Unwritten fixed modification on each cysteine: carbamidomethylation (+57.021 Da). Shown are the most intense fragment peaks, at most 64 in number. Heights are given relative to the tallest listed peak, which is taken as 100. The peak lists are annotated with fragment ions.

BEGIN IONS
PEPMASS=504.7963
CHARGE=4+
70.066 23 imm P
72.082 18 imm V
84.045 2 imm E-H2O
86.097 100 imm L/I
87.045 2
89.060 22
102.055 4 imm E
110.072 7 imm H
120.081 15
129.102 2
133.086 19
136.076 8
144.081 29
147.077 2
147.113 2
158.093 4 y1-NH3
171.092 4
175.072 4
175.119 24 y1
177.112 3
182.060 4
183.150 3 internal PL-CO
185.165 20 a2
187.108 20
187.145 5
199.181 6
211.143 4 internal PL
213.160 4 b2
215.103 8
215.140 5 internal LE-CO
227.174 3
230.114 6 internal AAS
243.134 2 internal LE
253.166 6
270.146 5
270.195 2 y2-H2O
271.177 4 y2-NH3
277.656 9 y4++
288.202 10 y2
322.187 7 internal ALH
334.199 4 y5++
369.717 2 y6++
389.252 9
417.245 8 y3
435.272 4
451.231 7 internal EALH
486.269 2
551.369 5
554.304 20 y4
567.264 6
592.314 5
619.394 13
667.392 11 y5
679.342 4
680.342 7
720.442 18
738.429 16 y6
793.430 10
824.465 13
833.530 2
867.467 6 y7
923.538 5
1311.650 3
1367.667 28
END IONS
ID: LVLRPLAASDLEALHELR
Posterior probability: 90%
Modified residues: none | Formula: C90H154N26O26 | Calculated monoisotopic mass: 2015.1528 Da | Bond coverage: 8 of 17 | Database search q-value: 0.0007 | Protein match: N-acetyltransferase domain-containing protein (SMACR_04641, A0A8S8ZBM8) | Protein positions: 37-54

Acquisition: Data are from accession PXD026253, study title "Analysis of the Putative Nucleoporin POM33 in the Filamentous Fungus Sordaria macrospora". organism=Sordaria macrospora. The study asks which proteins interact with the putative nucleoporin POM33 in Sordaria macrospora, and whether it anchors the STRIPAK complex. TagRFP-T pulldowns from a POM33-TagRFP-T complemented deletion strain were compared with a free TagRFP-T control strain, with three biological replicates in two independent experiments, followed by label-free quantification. The sample: material: mycelium; medium: biomalt maize medium (BMM), liquid; time: 3 days growth; extract: anti-TagRFP-T pulldown, in-gel tryptic digest. Digested with trypsin. Instrument used: Q Exactive HF. Fragment peaks have been charge-reduced to 1+ wherever their charge could be determined.